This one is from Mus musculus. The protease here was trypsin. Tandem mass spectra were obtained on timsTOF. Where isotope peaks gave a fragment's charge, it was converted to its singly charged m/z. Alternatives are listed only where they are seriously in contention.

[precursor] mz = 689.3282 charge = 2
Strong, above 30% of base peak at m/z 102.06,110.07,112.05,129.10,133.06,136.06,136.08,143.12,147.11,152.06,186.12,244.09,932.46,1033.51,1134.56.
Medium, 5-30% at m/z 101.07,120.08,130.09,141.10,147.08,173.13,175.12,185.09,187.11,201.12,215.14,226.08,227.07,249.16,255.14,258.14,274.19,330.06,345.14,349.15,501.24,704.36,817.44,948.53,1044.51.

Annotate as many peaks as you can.
y1 +K at 147.11; y6 at 704.36; y7 +L at 817.44; y8 +D at 932.46; y9 +T at 1033.51; y10 +T at 1134.56; b2 +DQ at 244.09; b3 +T at 345.14; y1-H2O at 129.10; y1-NH3 at 130.09; y2-H2O at 258.14; b2-H2O at 226.08; b2-NH3 at 227.07; imm(Q) at 101.07; imm(E) at 102.06

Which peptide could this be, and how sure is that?
DQTTDLNNSLEK
Confidence: 99%

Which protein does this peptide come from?
Golgb1 protein (Golgb1, B2RWW2), residues 2307 to 2318.